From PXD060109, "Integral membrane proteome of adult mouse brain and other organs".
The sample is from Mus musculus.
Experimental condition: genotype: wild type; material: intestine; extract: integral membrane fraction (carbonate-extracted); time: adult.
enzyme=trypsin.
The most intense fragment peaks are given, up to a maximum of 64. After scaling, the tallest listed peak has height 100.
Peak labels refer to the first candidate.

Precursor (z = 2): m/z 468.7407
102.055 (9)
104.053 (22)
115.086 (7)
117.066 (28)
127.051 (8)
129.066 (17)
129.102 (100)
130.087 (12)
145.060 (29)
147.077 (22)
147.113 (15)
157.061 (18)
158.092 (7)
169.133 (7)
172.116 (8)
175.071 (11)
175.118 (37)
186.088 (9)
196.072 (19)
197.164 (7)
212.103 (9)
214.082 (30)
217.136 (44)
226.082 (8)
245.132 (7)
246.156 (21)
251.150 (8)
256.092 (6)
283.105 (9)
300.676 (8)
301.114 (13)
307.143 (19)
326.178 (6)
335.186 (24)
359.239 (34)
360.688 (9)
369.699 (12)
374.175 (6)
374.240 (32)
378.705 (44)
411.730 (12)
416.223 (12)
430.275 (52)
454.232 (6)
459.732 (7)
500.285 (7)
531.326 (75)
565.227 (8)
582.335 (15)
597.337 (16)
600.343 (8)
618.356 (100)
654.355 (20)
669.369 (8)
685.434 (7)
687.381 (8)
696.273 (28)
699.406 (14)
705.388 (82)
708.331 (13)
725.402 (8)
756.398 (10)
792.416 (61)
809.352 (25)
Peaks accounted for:
175.118,y1
246.156,y2
359.239,y3
430.275,y4
531.326,y5
618.356,y6
705.388,y7
792.416,y8
145.060,b2
158.092,y1-NH3
600.343,y6-H2O
300.676,y6-H2O++
687.381,y7-H2O
127.051,b2-H2O
214.082,b3-H2O
301.114,b4-H2O
117.066,a2
459.732,prec-H2O++
147.077,int(SS-CO)
157.061,int(SS-H2O)
175.071,int(SS)
Peptide candidates:
1) GSSSSTALAR | very high
Modifications: none; Molecular formula: C36H65N13O16; Mass error: -0.4 ppm; Explained intensity: 49%; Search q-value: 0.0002; From protein: Mitochondrial amidoxime reducing component 2 (Mtarc2, Q922Q1); Organism: Mus musculus; Precursor neutral mass: 935.467 Da